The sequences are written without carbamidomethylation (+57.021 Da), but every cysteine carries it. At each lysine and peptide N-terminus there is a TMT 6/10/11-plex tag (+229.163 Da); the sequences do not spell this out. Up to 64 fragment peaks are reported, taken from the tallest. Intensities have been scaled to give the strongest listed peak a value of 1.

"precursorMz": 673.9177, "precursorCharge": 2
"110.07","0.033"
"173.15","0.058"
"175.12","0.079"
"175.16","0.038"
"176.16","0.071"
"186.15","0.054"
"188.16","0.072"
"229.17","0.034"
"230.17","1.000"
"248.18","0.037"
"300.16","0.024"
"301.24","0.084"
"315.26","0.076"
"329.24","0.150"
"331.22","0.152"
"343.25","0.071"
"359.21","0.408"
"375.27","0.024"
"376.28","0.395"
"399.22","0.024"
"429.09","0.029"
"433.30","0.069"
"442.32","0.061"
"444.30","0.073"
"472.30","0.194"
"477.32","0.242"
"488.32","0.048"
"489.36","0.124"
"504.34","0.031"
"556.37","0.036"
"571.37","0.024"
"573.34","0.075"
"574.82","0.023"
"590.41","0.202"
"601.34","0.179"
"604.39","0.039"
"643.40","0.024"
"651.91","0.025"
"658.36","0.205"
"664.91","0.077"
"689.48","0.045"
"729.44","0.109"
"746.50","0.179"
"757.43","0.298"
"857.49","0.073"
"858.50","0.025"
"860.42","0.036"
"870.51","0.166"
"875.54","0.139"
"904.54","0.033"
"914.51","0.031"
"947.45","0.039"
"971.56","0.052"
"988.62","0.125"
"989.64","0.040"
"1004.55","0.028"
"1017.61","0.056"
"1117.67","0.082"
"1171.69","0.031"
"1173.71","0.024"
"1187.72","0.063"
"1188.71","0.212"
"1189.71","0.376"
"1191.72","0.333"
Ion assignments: 376.28 is y1 +K, 477.32 is y2 +T, 590.41 is y3 +I, 689.48 is y4 +V, 746.50 is y5 +G, 875.54 is y6 +E, 988.62 is y7 +L, 359.21 is b1 +E, 472.30 is b2 +L, 601.34 is b3 +E, 658.36 is b4 +G, 757.43 is b5 +V, 870.51 is b6 +I, 971.56 is b7 +T, 331.22 is a1, 444.30 is a2, 573.34 is a3, 729.44 is a5, 664.91 is precursor-H2O 2+, 300.16 is int. LEG, 399.22 is int. LEGV, 230.17 is intact tag
Likeliest peptide: ELEGVITK
Reliability: 99%
Modified residues: only the fixed ones | Formula: C55[13C]8H109N11[15N]2O18 | Intensity explained: 60% | Bond coverage: 7 of 7 | Taxon: Rattus norvegicus

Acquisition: The specimen is from Rattus norvegicus. Sample conditions: strain: INS-1E; material: cell lysate; medium: Krebs-Ringer bicarbonate HEPES buffer; multiplexed conditions: high glucose 16.7 mM and low glucose 2.5 mM at 5, 30 and 60 min. The protease here was trypsin. Run on LTQ Orbitrap Elite.